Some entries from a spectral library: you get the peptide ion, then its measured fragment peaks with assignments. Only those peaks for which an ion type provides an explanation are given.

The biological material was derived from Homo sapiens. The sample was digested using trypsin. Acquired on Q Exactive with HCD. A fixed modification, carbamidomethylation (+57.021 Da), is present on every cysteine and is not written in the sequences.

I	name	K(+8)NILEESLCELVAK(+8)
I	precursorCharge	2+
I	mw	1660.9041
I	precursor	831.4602
mz Int. ion
1411.756 0.10 y_12
1337.677 0.11 b_11
1298.671 0.25 y_11
1224.599 0.18 b_10
1185.589 0.24 y_10
1095.551 0.05 b_9
1056.542 0.18 y_9
935.527 0.07 b_8
927.503 0.11 y_8
840.467 0.04 y_7
822.444 0.08 b_7
735.414 0.05 b_6
727.387 0.11 y_6
606.371 0.07 b_5
477.327 0.14 b_4
460.301 0.04 b_4-NH3
459.310 0.04 b_4-H2O
449.332 0.07 a_4
438.315 0.16 y_4
403.164 0.13 internal LCE
364.243 0.25 b_3
347.219 0.08 b_3-NH3
346.232 0.15 b_3-H2O
341.218 0.06 internal NIL
336.248 0.08 a_3
325.232 0.19 y_3
290.080 0.11 internal CE
251.159 0.19 b_2
243.133 0.05 internal LE
234.132 0.12 b_2-NH3
228.134 0.18 internal NI
226.164 0.46 y_2
208.154 0.07 y_2-H2O
200.139 0.21 internal NI-CO
155.127 0.26 y_1
137.116 1.00 y_1-H2O
133.043 0.08 immonium C(cam)
102.055 0.07 immonium E
//
Match probability: 99%

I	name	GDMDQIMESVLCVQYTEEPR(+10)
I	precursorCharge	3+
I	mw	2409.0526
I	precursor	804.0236
mz Int. ion
1304.617 0.16 y_10
1191.523 0.27 y_9
1031.506 0.30 y_8
932.433 0.64 y_7
915.403 0.18 y_7-NH3
660.263 0.11 b_6
641.312 0.59 y_5
540.263 0.14 y_4
457.714 0.11 y_7-H2O++
419.122 0.09 b_4
411.223 0.25 y_3
375.132 0.13 internal MDQ
348.122 0.09 internal MES
282.180 1.00 y_2
185.127 0.23 y_1
136.076 0.26 immonium Y
133.043 0.28 immonium C(cam)
104.053 0.39 immonium M
101.071 0.19 immonium Q
//
Match probability: 99%

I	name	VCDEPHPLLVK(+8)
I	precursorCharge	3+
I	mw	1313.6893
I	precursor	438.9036
mz Int. ion
811.522 0.30 y_7
714.469 0.10 y_6
657.403 0.12 internal PHPLLV
577.413 1.00 y_5
558.337 0.14 internal PHPLL
480.361 0.11 y_4
461.781 0.09 y_8-H2O++
445.255 0.17 internal PHPL
423.295 0.21 internal PLLV
406.268 0.15 y_7++
405.108 0.24 internal CDE
367.278 0.21 y_3
357.739 0.09 y_6++
324.227 0.61 internal PLL
260.104 0.19 b_2
254.195 0.36 y_2
232.111 0.13 a_2
155.127 0.95 y_1
137.116 0.77 y_1-H2O
133.043 0.43 immonium C(cam)
110.071 0.73 immonium H
102.055 0.13 immonium E
//
Match probability: 99%

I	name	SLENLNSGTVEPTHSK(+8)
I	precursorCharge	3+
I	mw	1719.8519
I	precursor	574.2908
mz Int. ion
1164.566 0.03 y_11
1050.523 0.05 y_10
963.493 0.05 y_9
906.476 0.03 y_8
805.429 0.07 y_7
706.359 0.08 y_6
688.346 0.09 y_6-H2O
577.316 0.34 y_5
559.307 0.06 y_5-H2O
557.290 0.03 b_5
480.266 0.04 y_4
379.216 0.10 y_3
361.206 0.03 y_3-H2O
357.176 0.03 internal LEN
336.166 0.02 internal PTH
330.163 0.03 b_3
289.161 0.04 y_5++
244.092 0.11 internal EN
242.158 0.06 y_2
228.134 0.08 internal NL
226.081 0.09 internal EN-H2O
225.098 0.06 internal HS
216.098 0.03 internal EN-CO
202.082 0.04 internal NS
201.123 0.25 b_2
200.139 0.09 internal NL-CO
183.112 0.04 b_2-H2O
173.128 1.00 a_2
159.076 0.03 internal GT
155.128 0.04 y_1
137.116 0.10 y_1-H2O
110.071 0.26 immonium H
102.055 0.10 immonium E
//
Match probability: 99%

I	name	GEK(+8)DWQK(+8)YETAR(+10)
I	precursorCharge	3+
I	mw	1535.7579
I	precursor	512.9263
mz Int. ion
913.474 0.07 y_7
888.458 0.07 b_7
785.424 0.37 y_6
649.314 1.00 y_5
599.288 0.08 y_9-NH3++
486.253 0.50 y_4
468.238 0.08 y_4-H2O
438.207 0.21 b_4
357.210 0.38 y_3
306.156 0.10 b_3-NH3
187.071 0.09 b_2
185.127 0.49 y_1
159.090 0.12 immonium W
159.076 0.36 a_2
136.075 0.46 immonium Y
102.055 0.39 immonium E
101.071 0.29 immonium Q
//
Match probability: 99%